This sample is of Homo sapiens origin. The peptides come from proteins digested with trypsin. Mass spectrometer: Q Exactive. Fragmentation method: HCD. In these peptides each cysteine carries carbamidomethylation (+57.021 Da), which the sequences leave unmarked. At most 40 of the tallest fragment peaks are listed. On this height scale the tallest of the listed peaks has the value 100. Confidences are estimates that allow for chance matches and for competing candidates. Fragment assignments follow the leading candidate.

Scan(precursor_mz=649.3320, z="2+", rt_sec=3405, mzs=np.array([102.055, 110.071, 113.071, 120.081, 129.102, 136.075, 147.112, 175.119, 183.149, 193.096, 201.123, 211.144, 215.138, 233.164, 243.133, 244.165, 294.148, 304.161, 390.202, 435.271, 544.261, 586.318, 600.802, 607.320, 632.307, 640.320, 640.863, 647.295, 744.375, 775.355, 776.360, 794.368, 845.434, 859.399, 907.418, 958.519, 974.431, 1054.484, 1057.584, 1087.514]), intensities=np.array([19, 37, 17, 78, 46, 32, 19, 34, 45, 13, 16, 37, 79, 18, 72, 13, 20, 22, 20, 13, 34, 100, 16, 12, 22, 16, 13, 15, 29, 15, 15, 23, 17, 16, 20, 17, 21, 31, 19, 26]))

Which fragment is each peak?
y1 +R 175.119 | y3 +FI 435.271 | y5 +GD 607.320 | y5^2 304.161 | y6 +H 744.375 | y7 +D 859.399 | y8 +D 974.431 | y9 +L 1087.514 | y9^2 544.261 | y10^2 +L 600.802 | b2 +PL 211.144 | a2 183.149 | p-18^2 640.320 | immonium H 110.071 | immonium F 120.081

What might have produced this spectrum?
1) PLLDDHGDFIR: 0.99

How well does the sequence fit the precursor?
Calculated m/z 649.3304 implies an error of +2.5 ppm.

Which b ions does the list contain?
b2.